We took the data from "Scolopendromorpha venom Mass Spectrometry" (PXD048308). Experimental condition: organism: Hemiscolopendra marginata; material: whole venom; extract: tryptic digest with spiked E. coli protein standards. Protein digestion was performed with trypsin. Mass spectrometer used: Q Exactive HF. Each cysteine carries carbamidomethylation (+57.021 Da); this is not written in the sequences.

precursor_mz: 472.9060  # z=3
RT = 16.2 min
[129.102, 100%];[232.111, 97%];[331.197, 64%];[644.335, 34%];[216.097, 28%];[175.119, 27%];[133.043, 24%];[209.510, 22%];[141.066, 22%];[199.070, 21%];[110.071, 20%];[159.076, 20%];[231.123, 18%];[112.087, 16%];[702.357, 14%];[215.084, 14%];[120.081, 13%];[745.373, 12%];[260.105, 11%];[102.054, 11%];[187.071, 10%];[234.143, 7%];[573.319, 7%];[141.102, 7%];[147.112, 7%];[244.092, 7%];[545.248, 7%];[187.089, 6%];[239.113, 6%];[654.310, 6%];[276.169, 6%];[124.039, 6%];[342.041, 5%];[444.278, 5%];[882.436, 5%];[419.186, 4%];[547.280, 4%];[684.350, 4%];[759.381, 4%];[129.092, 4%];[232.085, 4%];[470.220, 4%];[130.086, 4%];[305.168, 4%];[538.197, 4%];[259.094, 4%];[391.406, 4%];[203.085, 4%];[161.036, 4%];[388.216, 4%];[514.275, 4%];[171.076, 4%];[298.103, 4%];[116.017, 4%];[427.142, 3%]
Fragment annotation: y1+ +R 175.119, y3+ +DE 419.186, y4+ +K 547.280, y5+ +P 644.335, y6+ +T 745.373, y7+ +H 882.436, b2+ +CV 260.105, b5-H2O+ 654.310, a1+ 133.043, a2+ 232.111, int PKDE 470.220, int FKHT 514.275, Imm-E 102.054, Imm-H 110.071, Imm-R-NH3 112.087, Imm-F 120.081
Putative peptide: CVFKHTPKDER
Estimated probability: 99%
Chemical formula: C61H97N19O18S
Precursor mass error: -1.3 ppm
Matched intensity: 38%
Cleavages seen: 7 of 10
Neutral mass: 1415.696 Da